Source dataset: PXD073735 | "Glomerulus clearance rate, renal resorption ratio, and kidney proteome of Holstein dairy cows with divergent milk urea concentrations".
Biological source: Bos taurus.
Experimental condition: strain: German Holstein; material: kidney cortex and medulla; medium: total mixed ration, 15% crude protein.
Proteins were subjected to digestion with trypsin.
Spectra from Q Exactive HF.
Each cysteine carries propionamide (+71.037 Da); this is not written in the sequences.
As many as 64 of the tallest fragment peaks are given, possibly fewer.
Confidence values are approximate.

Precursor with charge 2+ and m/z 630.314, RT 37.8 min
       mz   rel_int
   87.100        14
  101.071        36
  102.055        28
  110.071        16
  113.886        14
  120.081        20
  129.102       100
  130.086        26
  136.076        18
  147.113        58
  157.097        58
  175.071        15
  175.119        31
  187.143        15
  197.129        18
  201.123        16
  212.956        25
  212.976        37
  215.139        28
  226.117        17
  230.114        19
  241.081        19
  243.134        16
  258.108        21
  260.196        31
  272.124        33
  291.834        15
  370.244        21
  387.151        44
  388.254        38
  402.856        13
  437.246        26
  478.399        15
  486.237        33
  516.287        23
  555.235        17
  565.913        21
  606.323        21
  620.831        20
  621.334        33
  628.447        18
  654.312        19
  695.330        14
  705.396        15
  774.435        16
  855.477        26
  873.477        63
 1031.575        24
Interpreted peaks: y1 +K at 147.113, y2 +L at 260.196, y3 +Q at 388.254, y4 +W[Dioxidation] at 606.323, y5 +V at 705.396, y7 +PA at 873.477, y7++ at 437.246, b2 +VG at 157.097, b3 +D at 272.124, b4 +D at 387.151, b6 +PA at 555.235, b7 +V at 654.312, y1-NH3 at 130.086, y3-H2O at 370.244, y8-NH3++ at 486.237, a2 at 129.102, imm. Q at 101.071
Call: VGDDPAVW[Dioxidation]QLK
Assignment confidence: probable, 90%
Alternative assignments: none in contention
PTMs: dioxidation on W8; Molecular formula: C56H86N14O19; Matched intensity: 51%; Species: Bos taurus; Precursor neutral mass: 1258.613 Da